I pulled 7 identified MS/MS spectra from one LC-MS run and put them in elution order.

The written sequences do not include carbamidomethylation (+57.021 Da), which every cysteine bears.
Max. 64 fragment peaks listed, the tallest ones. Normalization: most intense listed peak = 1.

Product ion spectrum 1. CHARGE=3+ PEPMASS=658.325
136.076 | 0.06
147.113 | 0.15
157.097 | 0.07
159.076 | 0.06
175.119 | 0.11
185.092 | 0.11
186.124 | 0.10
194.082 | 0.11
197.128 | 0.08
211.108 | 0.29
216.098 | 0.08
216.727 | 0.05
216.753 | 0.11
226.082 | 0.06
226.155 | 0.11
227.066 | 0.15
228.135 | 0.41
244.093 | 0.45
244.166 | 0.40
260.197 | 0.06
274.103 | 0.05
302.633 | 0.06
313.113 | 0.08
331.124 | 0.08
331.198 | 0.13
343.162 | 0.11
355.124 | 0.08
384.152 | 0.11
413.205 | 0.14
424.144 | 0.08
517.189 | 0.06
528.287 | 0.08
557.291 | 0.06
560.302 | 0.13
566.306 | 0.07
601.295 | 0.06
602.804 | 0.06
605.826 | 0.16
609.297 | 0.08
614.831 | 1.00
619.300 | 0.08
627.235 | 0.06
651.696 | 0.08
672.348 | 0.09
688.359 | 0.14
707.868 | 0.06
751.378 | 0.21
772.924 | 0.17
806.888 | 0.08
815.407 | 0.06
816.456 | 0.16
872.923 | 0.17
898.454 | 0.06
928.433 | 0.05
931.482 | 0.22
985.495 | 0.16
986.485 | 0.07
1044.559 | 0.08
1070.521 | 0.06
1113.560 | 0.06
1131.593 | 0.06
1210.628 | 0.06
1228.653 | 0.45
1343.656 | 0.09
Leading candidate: VQDQSADPSIDKQSAASPK with an M+1 precursor (prob. 0.99)
Fragment ions: 147.113 y1 +K, 244.166 y2 +P, 331.198 y3 +S, 560.302 y6 +SAA, 688.359 y7 +Q, 816.456 y8 +K, 931.482 y9 +D, 1044.559 y10 +I, 1131.593 y11 +S, 566.306 y11++, 1228.653 y12 +P, 614.831 y12++, 672.348 y13++ +D, 707.868 y14++ +A, 751.378 y15++ +S, 815.407 y16++ +Q, 872.923 y17++ +D, 228.135 b2 +VQ, 343.162 b3 +D, 226.155 y2-H2O, 157.097 y3-H2O++, 557.291 y11-H2O++, 1210.628 y12-H2O, 605.826 y12-H2O++, 806.888 y16-NH3++, 928.433 y18-NH3++, 211.108 b2-NH3, 986.485 precursor++, 159.076 internal SA, 185.092 internal PS, 216.098 internal QS, 244.093 internal QD, 274.103 internal SAD, 313.113 internal DQS-H2O, 331.124 internal DQS, 413.205 internal DPSI

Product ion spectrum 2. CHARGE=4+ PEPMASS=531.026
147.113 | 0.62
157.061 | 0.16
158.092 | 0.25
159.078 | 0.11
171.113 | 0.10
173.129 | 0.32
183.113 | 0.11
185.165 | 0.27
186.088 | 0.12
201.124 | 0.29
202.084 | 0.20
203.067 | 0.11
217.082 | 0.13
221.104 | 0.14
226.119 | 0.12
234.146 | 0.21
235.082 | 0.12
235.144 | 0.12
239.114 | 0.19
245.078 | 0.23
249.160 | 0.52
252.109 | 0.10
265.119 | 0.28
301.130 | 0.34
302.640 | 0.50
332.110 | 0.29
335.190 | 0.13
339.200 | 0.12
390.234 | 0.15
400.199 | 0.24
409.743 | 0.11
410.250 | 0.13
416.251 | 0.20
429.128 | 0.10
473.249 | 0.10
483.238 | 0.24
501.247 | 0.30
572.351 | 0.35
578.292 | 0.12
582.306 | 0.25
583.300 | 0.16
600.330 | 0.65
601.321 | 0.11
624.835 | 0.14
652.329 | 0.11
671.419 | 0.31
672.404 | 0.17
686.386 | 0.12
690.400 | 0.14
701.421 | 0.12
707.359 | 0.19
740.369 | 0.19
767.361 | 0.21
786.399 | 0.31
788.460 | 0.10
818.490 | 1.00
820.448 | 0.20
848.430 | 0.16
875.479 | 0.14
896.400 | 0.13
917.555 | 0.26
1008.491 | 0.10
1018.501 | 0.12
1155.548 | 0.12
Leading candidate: VYHTVASNSDEVFVRPTAK with an M+1 precursor (prob. 0.99)
Fragment ions: 147.113 y1 +K, 416.251 y4 +PTA, 572.351 y5 +R, 671.419 y6 +V, 818.490 y7 +F, 409.743 y7++, 917.555 y8 +V, 624.835 y11++ +SDE, 400.199 b3 +VYH, 501.247 b4 +T, 201.124 y2-NH3, 483.238 b4-H2O, 582.306 b5-H2O, 740.369 b7-H2O, 235.144 a2, 473.249 a4, 332.110 internal SDE

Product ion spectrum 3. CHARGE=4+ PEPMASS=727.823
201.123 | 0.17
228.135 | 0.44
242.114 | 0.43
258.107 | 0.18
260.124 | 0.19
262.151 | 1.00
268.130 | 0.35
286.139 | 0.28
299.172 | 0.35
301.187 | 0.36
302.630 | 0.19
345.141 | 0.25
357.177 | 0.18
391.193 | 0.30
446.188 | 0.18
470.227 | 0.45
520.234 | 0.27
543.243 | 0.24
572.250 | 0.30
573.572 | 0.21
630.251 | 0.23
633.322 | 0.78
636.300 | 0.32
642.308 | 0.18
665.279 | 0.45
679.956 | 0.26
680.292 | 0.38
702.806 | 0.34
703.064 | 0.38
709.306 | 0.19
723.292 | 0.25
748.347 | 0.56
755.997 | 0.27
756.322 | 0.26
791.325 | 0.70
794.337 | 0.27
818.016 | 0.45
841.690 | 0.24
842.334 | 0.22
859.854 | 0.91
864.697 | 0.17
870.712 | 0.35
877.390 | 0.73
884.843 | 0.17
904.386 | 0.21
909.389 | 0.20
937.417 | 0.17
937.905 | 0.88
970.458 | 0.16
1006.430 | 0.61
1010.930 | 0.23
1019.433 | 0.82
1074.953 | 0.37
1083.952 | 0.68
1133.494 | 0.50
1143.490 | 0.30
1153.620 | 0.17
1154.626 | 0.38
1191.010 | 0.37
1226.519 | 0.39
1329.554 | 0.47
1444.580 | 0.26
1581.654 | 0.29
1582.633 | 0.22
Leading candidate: VPTSAADVEYGVHHDGEHEEDLEESR with an M+1 precursor (prob. 0.99)
Fragment ions: 262.151 y2 +SR, 391.193 y3 +E, 520.234 y4 +E, 633.322 y5 +L, 748.347 y6 +D, 877.390 y7 +E, 1006.430 y8 +E, 1143.490 y9 +H, 572.250 y9++, 1329.554 y11 +GE, 665.279 y11++, 1444.580 y12 +D, 1581.654 y13 +H, 791.325 y13++, 859.854 y14++ +H, 573.572 y14+++, 909.389 y15++ +V, 937.905 y16++ +G, 1019.433 y17++ +Y, 679.956 y17+++, 1083.952 y18++ +E, 1133.494 y19++ +V, 755.997 y19+++, 1191.010 y20++ +D, 794.337 y20+++, 1226.519 y21++ +A, 818.016 y21+++, 841.690 y22+++ +A, 870.712 y23+++ +S, 904.386 y24+++ +T, 702.806 y25++++ +P, 642.308 b7, 1010.930 y17-NH3++, 1074.953 y18-H2O++, 242.114 internal TSA-H2O, 258.107 internal AAD, 260.124 internal TSA, 268.130 internal PTS-H2O, 286.139 internal PTS, 345.141 internal SAAD, 357.177 internal PTSA, 543.243 internal PTSAAD, 680.292 y17+++ 13C

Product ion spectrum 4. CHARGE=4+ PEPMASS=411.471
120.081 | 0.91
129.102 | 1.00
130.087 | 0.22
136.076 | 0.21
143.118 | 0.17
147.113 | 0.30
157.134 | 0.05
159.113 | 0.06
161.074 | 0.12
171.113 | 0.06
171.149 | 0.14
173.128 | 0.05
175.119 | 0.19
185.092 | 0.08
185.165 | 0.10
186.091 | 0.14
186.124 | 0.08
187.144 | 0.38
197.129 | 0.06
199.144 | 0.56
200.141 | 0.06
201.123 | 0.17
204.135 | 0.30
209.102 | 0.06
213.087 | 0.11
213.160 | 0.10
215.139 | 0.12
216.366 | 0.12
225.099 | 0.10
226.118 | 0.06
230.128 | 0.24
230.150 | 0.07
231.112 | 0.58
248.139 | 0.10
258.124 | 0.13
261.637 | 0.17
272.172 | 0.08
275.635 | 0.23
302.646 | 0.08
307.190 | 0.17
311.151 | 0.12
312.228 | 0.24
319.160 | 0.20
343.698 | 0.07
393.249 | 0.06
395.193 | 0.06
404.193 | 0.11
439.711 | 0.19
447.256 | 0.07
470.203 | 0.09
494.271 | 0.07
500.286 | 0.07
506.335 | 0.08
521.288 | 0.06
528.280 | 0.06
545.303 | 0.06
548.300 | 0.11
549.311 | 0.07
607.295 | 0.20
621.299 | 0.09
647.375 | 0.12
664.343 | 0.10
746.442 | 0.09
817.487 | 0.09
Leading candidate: QFPDLSHAVVTKDGK with an M+1 precursor (prob. 0.99)
Fragment ions: 147.113 y1 +K, 204.135 y2 +G, 319.160 y3 +D, 447.256 y4 +K, 548.300 y5 +T, 647.375 y6 +V, 746.442 y7 +V, 817.487 y8 +A, 521.288 y10++ +SH, 129.102 y1-H2O, 130.087 y1-NH3, 186.124 y2-H2O, 258.124 b2-H2O, 470.203 b4-H2O, 404.193 b7-H2O++, 439.711 b8-H2O++, 248.139 a2, 621.299 internal PDLSHA, 120.081 imm F

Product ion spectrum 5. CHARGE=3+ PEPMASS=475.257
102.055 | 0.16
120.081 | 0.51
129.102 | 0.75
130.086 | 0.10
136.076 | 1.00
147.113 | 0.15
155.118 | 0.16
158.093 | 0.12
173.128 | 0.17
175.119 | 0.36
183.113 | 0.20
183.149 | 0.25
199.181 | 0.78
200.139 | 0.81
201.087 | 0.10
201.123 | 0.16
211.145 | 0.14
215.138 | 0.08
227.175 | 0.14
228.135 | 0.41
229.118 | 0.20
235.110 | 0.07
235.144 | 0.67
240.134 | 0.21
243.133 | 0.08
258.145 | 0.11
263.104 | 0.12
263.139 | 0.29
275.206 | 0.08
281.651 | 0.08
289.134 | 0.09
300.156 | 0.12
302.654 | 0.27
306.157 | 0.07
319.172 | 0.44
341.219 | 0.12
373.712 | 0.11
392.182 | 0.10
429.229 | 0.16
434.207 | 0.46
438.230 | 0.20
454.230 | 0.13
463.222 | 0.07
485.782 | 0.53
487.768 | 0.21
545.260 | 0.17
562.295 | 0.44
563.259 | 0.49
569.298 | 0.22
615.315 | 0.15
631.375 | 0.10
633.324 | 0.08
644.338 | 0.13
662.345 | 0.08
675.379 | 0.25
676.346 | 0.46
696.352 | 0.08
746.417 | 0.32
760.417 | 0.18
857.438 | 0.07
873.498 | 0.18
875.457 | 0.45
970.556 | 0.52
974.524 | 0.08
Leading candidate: EKVEFILEQMR with an M+2 precursor (prob. 0.99)
Fragment ions: 175.119 y1 +R, 306.157 y2 +M, 563.259 y4 +EQ, 676.346 y5 +L, 258.145 b2 +EK, 633.324 b5 +VEF, 746.417 b6 +I, 373.712 b6++, 158.093 y1-NH3, 289.134 y2-NH3, 240.134 b2-H2O, 615.315 b5-H2O, 102.055 a1, 120.081 imm F

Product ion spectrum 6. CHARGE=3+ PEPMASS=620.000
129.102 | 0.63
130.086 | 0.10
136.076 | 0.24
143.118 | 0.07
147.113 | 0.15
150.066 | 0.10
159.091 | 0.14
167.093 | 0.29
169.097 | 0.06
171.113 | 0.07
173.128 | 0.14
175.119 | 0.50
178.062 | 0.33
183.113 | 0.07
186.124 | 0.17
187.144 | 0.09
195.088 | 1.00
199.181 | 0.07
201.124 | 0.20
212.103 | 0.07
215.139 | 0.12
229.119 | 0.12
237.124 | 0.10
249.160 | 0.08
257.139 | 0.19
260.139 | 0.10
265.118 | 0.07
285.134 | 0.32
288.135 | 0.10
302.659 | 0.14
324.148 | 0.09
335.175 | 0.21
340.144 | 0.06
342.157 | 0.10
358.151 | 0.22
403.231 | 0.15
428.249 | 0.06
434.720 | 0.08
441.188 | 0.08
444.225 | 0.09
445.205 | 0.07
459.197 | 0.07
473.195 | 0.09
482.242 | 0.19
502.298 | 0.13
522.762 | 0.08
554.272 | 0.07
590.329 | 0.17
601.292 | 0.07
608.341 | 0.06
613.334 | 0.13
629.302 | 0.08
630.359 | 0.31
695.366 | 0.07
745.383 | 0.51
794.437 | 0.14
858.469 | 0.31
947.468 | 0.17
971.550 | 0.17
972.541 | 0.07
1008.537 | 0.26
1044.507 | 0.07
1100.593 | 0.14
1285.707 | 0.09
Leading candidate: GHYTIGKELIDQVLDR with an M+1 precursor (prob. 0.99)
Fragment ions: 175.119 y1 +R, 403.231 y3 +LD, 502.298 y4 +V, 630.359 y5 +Q, 745.383 y6 +D, 858.469 y7 +I, 971.550 y8 +L, 1100.593 y9 +E, 1285.707 y11 +GK, 195.088 b2 +GH, 358.151 b3 +Y, 459.197 b4 +T, 629.302 b6 +IG, 613.334 y5-NH3, 340.144 b3-H2O, 441.188 b4-H2O, 554.272 b5-H2O, 434.720 b8-H2O++, 167.093 a2, 143.118 internal IG-CO, 171.113 internal IG, 186.124 internal GK, 187.144 internal TI-CO, 201.124 internal ID-CO, 215.139 internal TI, 229.119 internal ID, 237.124 internal YT-CO, 265.118 internal YT, 428.249 internal IGKE, 136.076 imm Y

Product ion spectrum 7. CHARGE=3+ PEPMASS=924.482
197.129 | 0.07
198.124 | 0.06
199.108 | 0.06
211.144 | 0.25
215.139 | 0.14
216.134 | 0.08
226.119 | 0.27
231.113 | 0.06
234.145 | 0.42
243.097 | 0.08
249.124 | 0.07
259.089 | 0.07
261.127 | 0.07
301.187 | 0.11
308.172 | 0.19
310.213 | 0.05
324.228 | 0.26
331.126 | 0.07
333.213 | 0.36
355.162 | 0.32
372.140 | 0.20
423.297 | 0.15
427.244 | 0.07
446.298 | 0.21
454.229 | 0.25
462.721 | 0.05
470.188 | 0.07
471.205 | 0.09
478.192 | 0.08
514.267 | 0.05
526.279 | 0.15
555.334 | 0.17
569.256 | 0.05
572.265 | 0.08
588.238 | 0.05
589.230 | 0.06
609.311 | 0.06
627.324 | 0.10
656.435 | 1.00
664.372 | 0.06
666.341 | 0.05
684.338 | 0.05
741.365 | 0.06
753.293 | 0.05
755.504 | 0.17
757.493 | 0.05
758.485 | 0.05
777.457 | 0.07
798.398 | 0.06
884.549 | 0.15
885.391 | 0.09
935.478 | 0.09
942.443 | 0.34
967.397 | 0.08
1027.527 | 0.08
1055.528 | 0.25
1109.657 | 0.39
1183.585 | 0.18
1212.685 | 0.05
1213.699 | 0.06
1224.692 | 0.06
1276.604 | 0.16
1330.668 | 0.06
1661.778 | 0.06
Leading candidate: LGHFATGGGSGIQFTNDPQEVPIIVSK with an M+2 precursor (prob. 0.98)
Fragment ions: 234.145 y2 +SK, 333.213 y3 +V, 446.298 y4 +I, 656.435 y6 +PI, 755.504 y7 +V, 884.549 y8 +E, 1109.657 y10 +PQ, 555.334 y10++, 1224.692 y11 +D, 308.172 b3 +LGH, 526.279 b5 +FA, 627.324 b6 +T, 741.365 b8 +GG, 798.398 b9 +G, 942.443 b11 +SG, 1055.528 b12 +I, 1183.585 b13 +Q, 216.134 y2-H2O, 215.139 y4-NH3++, 609.311 b6-H2O, 666.341 b7-H2O, 462.721 b11-H2O++, 1027.527 a12, 197.129 internal VP, 198.124 internal PQ-CO, 211.144 internal PI, 226.119 internal PQ, 231.113 internal FT-H2O, 249.124 internal FT, 310.213 internal VPI, 324.228 internal PII, 331.126 internal TND, 355.162 internal PQE, 423.297 internal VPII, 454.229 internal PQEV, 470.188 internal DPQE, 478.192 internal FTND, 664.372 internal PQEVPI

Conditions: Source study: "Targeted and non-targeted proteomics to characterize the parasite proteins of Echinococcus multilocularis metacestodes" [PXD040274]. Sampled organism(s): Echinococcus multilocularis. Sample conditions: material: metacestode vesicle tissue; method: nanoLC C18, Q Exactive, data-dependent label-free. Proteins were cut into peptides with trypsin. Peptides were fragmented with HCD.